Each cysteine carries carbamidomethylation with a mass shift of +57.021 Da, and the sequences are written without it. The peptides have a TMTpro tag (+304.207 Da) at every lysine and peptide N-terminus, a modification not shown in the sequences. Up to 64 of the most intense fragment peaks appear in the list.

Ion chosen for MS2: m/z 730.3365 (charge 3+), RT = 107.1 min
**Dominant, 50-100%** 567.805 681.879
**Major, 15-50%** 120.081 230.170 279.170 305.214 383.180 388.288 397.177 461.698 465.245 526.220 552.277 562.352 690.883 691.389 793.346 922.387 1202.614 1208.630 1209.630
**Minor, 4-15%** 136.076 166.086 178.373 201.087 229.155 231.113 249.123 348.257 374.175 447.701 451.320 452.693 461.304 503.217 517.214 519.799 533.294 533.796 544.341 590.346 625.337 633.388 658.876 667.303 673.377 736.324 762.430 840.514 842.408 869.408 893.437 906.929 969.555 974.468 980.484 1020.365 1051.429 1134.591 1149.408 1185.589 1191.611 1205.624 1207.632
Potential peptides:
  CSDS(+79.97)GEEAEKEFI, probability 99%
Modified residues: phosphorylation on S4 | Chemical formula: C77[13C]14H144N17[15N]4O36PS | Precursor error: -0.7 ppm | Matched intensity: 31% | Cleavages seen: 8 of 12 | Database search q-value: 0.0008 | Taxon: Mus musculus | Neutral mass: 2187.988 Da | Peptide ends: one end was not made by the enzyme | Order taken from the database: S4-E6, K10-E11, F12-I13
Peak assignments: 279.17 (y2), 840.51 (y4), 969.56 (y5), 465.25 (b1), 552.28 (b2), 667.30 (b3), 1020.37 (b6), 1149.41 (b7), 736.32 (b4-H3PO4), 793.35 (b5-H3PO4), 922.39 (b6-H3PO4), 1051.43 (b7-H3PO4), 842.41 (b10-H3PO4++), 906.93 (b11-H3PO4++), 633.39 (AEK internal), 691.39 (EKE internal), 762.43 (EAEK internal), 120.08 (immonium F), 305.21 (tag ion)

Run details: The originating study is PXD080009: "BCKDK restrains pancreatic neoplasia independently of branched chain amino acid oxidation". The sample comes from Mus musculus. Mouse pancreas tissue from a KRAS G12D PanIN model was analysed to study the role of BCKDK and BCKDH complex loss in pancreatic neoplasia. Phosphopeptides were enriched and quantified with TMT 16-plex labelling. Experimental condition: material: pancreas tissue; extract: phosphopeptide enrichment (Fe-NTA). Proteolysis was carried out with trypsin. Peptides were fragmented with HCD and the spectra were recorded on Orbitrap Fusion Lumos.